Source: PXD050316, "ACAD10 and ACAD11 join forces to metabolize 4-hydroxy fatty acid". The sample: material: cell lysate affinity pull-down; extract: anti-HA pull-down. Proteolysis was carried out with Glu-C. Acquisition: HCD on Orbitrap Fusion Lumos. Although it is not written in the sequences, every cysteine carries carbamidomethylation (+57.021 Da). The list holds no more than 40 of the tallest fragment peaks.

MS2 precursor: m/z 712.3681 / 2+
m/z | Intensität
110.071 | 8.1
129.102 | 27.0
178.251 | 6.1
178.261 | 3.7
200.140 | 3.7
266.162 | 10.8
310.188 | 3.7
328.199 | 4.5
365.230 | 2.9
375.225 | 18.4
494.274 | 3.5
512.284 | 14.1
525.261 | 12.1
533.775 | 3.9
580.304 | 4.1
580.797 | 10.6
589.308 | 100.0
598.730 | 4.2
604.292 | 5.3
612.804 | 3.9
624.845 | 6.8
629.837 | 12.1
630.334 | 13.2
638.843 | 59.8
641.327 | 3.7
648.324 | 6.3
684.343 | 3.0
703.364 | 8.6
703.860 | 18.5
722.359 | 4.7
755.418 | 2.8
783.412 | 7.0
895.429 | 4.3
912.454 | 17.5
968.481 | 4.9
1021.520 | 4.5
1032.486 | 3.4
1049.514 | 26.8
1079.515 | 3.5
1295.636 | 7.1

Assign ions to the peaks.
mz,ion
375.23,y3
512.28,y4
641.33,y5
968.48,y8
612.80,y10++
1295.64,y11
648.32,y11++
200.14,b2
328.20,b3
684.34,b6
783.41,b7
912.45,b8
1049.51,b9
525.26,b9++
589.31,b10++
638.84,b11++
494.27,y4-H2O
1079.52,y9-NH3
604.29,y10-NH3++
310.19,b3-H2O
895.43,b8-NH3
1032.49,b9-NH3
580.30,b10-H2O++
580.80,b10-NH3++
629.84,b11-H2O++
630.33,b11-NH3++
755.42,a7
1021.52,a9
703.36,parent-H2O++
703.86,parent-NH3++
266.16,int HK
365.23,int HKV
110.07,imm(H)

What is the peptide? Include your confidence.
* KAQQNNVEHKVE [99%]

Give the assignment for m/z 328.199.
The peak at m/z 328.199 is the ion b3, which here means the first 3 residues (KAQ), charge 1+.